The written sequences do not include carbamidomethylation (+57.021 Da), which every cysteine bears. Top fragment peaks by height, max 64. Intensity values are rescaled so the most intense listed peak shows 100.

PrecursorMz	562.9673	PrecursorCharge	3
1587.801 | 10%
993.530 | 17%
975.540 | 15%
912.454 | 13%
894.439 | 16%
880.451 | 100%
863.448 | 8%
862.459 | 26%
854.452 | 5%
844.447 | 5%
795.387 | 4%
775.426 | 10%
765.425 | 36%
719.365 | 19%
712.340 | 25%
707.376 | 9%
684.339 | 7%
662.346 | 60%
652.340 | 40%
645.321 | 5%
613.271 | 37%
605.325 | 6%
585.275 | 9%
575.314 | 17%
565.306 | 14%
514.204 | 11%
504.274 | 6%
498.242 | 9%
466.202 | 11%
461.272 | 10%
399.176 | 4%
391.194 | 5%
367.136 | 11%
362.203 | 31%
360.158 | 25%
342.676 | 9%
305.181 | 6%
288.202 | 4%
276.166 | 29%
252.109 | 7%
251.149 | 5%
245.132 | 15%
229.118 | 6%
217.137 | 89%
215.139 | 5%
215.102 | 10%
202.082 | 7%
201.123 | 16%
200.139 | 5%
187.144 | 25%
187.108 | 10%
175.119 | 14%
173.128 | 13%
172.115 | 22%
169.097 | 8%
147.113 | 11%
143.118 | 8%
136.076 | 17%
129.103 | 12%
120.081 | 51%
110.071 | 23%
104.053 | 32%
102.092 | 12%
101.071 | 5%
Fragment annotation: y1+ +K at 147.113, y3+ +GT at 305.181, y4+ +G at 362.203, y5+ +V at 461.272, y6+ +N at 575.314, y7+ +S at 662.346, y8+ +L at 775.426, y9+ +S at 862.459, y10+ +L at 975.540, y16+ at 1587.801, b2+ +VD at 215.102, b5+ +GGH at 466.202, b6+ +F at 613.271, b7+ +V at 712.340, b9+ +LS at 912.454, y1-H2O+ at 129.103, y7-NH3+ at 645.321, y9-H2O+ at 844.447, b9-H2O+ at 894.439, b10-H2O++ at 504.274, a2+ at 187.108, a6+ at 585.275, GGH internal at 252.109, DGGH internal at 367.136, GGHF internal at 399.176, imm(H) at 110.071, imm(F) at 120.081
Matches:
- VDGGHFVLSLSNVGGTK, probability 0.99
Modifications: none
Calculated mass: 1685.8737 Da
Precursor mass error: +3.8 ppm
Explained intensity: 41%
Backbone bonds with an ion: 13 of 16
Source protein: Titin isoform X1 (ttn.2, A0AC58GHF7)
Observed mass: 1685.880 Da

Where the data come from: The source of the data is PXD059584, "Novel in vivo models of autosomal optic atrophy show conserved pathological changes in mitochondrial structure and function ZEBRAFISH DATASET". Sample organism: Danio rerio. Conditions of this sample: material: larval heads. Protease: trypsin. Data were collected on Q Exactive. Fragment m/z values are singly charged equivalents where a charge could be assigned, and as recorded otherwise.